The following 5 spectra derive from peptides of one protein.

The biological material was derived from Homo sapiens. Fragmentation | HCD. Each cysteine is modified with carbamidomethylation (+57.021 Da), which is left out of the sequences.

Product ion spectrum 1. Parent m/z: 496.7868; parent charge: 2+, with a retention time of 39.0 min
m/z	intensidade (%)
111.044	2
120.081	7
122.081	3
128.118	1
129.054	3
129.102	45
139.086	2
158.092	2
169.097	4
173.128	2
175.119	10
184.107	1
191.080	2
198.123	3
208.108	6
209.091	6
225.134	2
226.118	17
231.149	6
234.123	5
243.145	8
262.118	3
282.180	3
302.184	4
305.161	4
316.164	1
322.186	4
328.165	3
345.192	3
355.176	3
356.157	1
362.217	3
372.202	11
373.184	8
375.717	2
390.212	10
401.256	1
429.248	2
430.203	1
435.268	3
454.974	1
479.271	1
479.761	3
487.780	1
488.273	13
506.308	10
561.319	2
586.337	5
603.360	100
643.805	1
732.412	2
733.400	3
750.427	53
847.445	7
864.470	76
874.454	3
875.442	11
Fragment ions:
| m/z | ion |
|---|---|
| 175.119 | y1 +R |
| 322.186 | y2 +F |
| 435.268 | y3 +I |
| 506.308 | y4 +A |
| 603.360 | y5 +P |
| 302.184 | y5++ |
| 750.427 | y6 +F |
| 375.717 | y6++ |
| 864.470 | y7 +N |
| 243.145 | b2 +KN |
| 390.212 | b3 +F |
| 158.092 | y1-NH3 |
| 305.161 | y2-NH3 |
| 586.337 | y5-NH3 |
| 733.400 | y6-NH3 |
| 847.445 | y7-NH3 |
| 225.134 | b2-H2O |
| 226.118 | b2-NH3 |
| 372.202 | b3-H2O |
| 373.184 | b3-NH3 |
| 362.217 | a3 |
| 487.780 | parent-H2O++ |
| 488.273 | parent-NH3++ |
| 169.097 | PA internal |
| 234.123 | NF-CO internal |
| 262.118 | NF internal |
| 282.180 | PAI internal |
| 316.164 | FPA internal |
| 429.248 | FPAI internal |
| 120.081 | Imm-F |
Potential peptides:
  KNFPAIFR	very strong

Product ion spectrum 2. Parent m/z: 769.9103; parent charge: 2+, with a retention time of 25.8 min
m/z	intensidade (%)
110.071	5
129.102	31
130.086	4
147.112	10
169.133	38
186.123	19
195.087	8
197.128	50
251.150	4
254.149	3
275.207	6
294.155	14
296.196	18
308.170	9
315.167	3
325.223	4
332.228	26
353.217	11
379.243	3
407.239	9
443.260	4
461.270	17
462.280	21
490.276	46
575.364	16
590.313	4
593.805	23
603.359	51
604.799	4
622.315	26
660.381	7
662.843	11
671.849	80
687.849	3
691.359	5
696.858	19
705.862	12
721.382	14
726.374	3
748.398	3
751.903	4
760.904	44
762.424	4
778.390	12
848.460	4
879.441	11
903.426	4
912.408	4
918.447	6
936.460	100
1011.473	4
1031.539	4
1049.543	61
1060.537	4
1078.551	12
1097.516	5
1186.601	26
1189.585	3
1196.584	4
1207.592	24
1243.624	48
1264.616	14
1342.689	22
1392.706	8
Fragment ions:
| m/z | ion |
|---|---|
| 147.112 | y1 +K |
| 275.207 | y2 +K |
| 332.228 | y3 +G |
| 461.270 | y4 +E |
| 590.313 | y5 +E |
| 691.359 | y6 +T |
| 778.390 | y7 +S |
| 879.441 | y8 +T |
| 936.460 | y9 +G |
| 1049.543 | y10 +L |
| 1186.601 | y11 +H |
| 593.805 | y11++ |
| 1243.624 | y12 +G |
| 622.315 | y12++ |
| 1342.689 | y13 +V |
| 671.849 | y13++ |
| 721.382 | y14++ +V |
| 197.128 | b2 +PV |
| 296.196 | b3 +V |
| 353.217 | b4 +G |
| 490.276 | b5 +H |
| 603.359 | b6 +L |
| 660.381 | b7 +G |
| 848.460 | b9 +TS |
| 1078.551 | b11 +TE |
| 1207.592 | b12 +E |
| 1264.616 | b13 +G |
| 1392.706 | b14 +K |
| 696.858 | b14++ |
| 129.102 | y1-H2O |
| 130.086 | y1-NH3 |
| 443.260 | y4-H2O |
| 918.447 | y9-H2O |
| 1031.539 | y10-H2O |
| 662.843 | y13-H2O++ |
| 1060.537 | b11-H2O |
| 1189.585 | b12-H2O |
| 687.849 | b14-H2O++ |
| 169.133 | a2 |
| 325.223 | a4 |
| 462.280 | a5 |
| 575.364 | a6 |
| 760.904 | parent-H2O++ |
| 186.123 | GK internal |
| 195.087 | GH internal |
| 251.150 | HL internal |
| 294.155 | VGH internal |
| 308.170 | GHL internal |
| 315.167 | EGK internal |
| 407.239 | VGHL internal |
| 110.071 | Imm-H |
Potential peptides:
  PVVGHLGTSTEEGKK	very strong

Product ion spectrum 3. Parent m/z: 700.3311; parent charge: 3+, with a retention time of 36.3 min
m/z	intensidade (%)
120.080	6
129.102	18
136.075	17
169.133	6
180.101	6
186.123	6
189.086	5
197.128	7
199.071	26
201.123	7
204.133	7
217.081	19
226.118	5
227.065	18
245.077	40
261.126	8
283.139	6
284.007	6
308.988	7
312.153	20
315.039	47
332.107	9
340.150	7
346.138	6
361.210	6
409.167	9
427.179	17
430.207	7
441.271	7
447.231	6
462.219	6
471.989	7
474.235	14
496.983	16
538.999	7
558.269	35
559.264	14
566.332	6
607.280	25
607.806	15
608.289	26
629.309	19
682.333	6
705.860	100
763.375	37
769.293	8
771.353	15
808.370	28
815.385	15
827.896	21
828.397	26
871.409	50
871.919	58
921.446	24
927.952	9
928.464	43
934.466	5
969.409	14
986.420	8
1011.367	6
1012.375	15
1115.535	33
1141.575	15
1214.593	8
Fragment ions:
| m/z | ion |
|---|---|
| 204.133 | y2 +GK |
| 462.219 | y4 +EE |
| 808.370 | y8 |
| 921.446 | y9 +L |
| 1115.535 | y11 +GH |
| 558.269 | y11++ |
| 1214.593 | y12 +V |
| 607.806 | y12++ |
| 705.860 | y14++ +PV |
| 763.375 | y15++ +D |
| 827.896 | y16++ +E |
| 871.409 | y17++ +S |
| 927.952 | y18++ +L |
| 245.077 | b2 +ED |
| 129.102 | y1-H2O |
| 186.123 | y2-H2O |
| 227.065 | b2-H2O |
| 340.150 | b3-H2O |
| 427.179 | b4-H2O |
| 217.081 | a2 |
| 169.133 | PV-CO internal |
| 189.086 | TS internal |
| 197.128 | PV internal |
| 201.123 | LS internal |
| 312.153 | DPV internal |
| 332.107 | SED internal |
| 828.397 | y16++ iso1 |
| 871.919 | y17++ iso1 |
Potential peptides:
  EDLSEDPVVGHLGTSTEEGK	very strong

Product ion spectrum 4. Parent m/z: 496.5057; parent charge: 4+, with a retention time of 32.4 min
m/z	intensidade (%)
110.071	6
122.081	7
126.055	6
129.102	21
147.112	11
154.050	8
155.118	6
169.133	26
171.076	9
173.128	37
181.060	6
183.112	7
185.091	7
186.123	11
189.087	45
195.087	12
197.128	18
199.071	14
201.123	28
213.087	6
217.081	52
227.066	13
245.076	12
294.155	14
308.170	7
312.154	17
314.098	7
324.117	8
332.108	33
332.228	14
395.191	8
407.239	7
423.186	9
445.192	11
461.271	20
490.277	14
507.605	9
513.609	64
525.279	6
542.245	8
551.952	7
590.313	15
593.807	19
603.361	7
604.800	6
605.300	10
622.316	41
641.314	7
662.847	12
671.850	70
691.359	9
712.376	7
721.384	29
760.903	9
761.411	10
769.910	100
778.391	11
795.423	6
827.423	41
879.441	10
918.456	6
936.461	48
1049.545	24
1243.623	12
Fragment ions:
| m/z | ion |
|---|---|
| 147.112 | y1 +K |
| 332.228 | y3 +GK |
| 461.271 | y4 +E |
| 590.313 | y5 +E |
| 691.359 | y6 +T |
| 778.391 | y7 +S |
| 879.441 | y8 +T |
| 936.461 | y9 +G |
| 1049.545 | y10 +L |
| 525.279 | y10++ |
| 593.807 | y11++ +H |
| 1243.623 | y12 +G |
| 622.316 | y12++ |
| 671.850 | y13++ +V |
| 721.384 | y14++ +V |
| 769.910 | y15++ +P |
| 513.609 | y15+++ |
| 827.423 | y16++ +D |
| 551.952 | y16+++ |
| 201.123 | b2 +LS |
| 445.192 | b4 +ED |
| 542.245 | b5 +P |
| 641.314 | b6 +V |
| 129.102 | y1-H2O |
| 918.456 | y9-H2O |
| 662.847 | y13-H2O++ |
| 712.376 | y14-H2O++ |
| 760.903 | y15-H2O++ |
| 183.112 | b2-H2O |
| 312.154 | b3-H2O |
| 173.128 | a2 |
| 169.133 | PV-CO internal |
| 171.076 | TS-H2O internal |
| 185.091 | DP-CO internal |
| 186.123 | GK internal |
| 189.087 | TS internal |
| 195.087 | GH internal |
| 197.128 | PV internal |
| 199.071 | SE-H2O internal |
| 213.087 | DP internal |
| 217.081 | SE internal |
| 227.066 | ED-H2O internal |
| 245.076 | ED internal |
| 294.155 | VGH internal |
| 308.170 | GHL internal |
| 314.098 | SED-H2O internal |
| 332.108 | SED internal |
| 407.239 | VGHL internal |
| 490.277 | PVVGH internal |
| 603.361 | PVVGHL internal |
| 110.071 | Imm-H |
| 761.411 | y15-H2O++ iso1 |
Potential peptides:
  LSEDPVVGHLGTSTEEGKK	very strong

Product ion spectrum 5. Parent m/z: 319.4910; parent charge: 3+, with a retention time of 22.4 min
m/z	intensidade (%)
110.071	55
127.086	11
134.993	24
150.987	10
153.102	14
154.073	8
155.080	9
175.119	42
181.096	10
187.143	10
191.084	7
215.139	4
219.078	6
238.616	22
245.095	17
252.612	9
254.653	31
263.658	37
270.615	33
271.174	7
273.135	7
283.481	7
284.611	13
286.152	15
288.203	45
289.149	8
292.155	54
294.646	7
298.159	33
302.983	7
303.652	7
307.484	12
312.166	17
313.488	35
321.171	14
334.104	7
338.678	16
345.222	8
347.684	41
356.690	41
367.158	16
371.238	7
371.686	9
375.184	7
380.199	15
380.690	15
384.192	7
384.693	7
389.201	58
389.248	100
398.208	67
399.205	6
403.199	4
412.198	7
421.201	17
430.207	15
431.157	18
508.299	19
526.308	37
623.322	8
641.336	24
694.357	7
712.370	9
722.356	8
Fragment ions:
| m/z | ion |
|---|---|
| 175.119 | y1 +R |
| 288.203 | y2 +L |
| 389.248 | y3 +T |
| 526.308 | y4 +H |
| 263.658 | y4++ |
| 641.336 | y5 +D |
| 321.171 | y5++ |
| 712.370 | y6 +A |
| 356.690 | y6++ |
| 430.207 | y7++ +M[Oxidation] |
| 245.095 | b2 +PM[Oxidation] |
| 431.157 | b4 +AD |
| 284.611 | b5++ +H |
| 271.174 | y2-NH3 |
| 371.238 | y3-H2O |
| 508.299 | y4-H2O |
| 254.653 | y4-H2O++ |
| 623.322 | y5-H2O |
| 312.166 | y5-H2O++ |
| 694.357 | y6-H2O |
| 347.684 | y6-H2O++ |
| 398.208 | y7-CH4SO++ |
| 421.201 | y7-H2O++ |
| 181.096 | b2-CH4SO |
| 367.158 | b4-CH4SO |
| 298.159 | parent-CH4SO+++ |
| 313.488 | parent-H2O+++ |
| 187.143 | TL-CO internal |
| 191.084 | M[Oxidation]A-CO internal |
| 215.139 | TL internal |
| 219.078 | M[Oxidation]A internal |
| 334.104 | M[Oxidation]AD internal |
| 110.071 | Imm-H |
Potential peptides:
  PM[Oxidation]ADHTLR	very strong

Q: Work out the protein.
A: tRNA (guanine-N(7)-)-methyltransferase (METTL1, Q9UBP6).

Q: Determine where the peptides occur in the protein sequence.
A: PMADHTLR (29-36), EDLSEDPVVGHLGTSTEEGK (223-242), LSEDPVVGHLGTSTEEGKK (225-243), PVVGHLGTSTEEGKK (229-243), KNFPAIFR (250-257).

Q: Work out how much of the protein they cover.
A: 13%, that is 37 of 276 residues.